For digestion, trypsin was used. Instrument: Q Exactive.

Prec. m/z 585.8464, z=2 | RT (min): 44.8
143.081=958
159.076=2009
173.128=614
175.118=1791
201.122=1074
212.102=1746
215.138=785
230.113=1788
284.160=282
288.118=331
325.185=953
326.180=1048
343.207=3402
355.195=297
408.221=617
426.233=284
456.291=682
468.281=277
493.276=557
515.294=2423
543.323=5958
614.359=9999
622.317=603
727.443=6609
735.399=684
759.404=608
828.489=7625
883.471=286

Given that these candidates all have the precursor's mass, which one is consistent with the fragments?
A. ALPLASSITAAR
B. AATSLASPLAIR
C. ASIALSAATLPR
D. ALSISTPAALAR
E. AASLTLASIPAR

Candidate E, AASLTLASIPAR. Match counts for b and y ions: 1 for A, 3 for B, 6 for C, 1 for D and 8 for E.

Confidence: near certain
Annotation: 143.081 is b2; 173.128 is int(SL-28); 175.118 is y1; 201.122 is int(SL); 212.102 is b3-18; 215.138 is int(LT); 230.113 is b3; 325.185 is b4-18; 326.180 is y3-17; 343.207 is y3; 426.233 is b5-18; 456.291 is y4; 543.323 is y5; 614.359 is y6; 727.443 is y7
Further peaks fit a co-eluting peptide: SAEFIEFAQK (2+, m/z 585.30): 159.076 is b2; 288.118 is b3; 493.276 is y4; 622.317 is y5; 735.399 is y6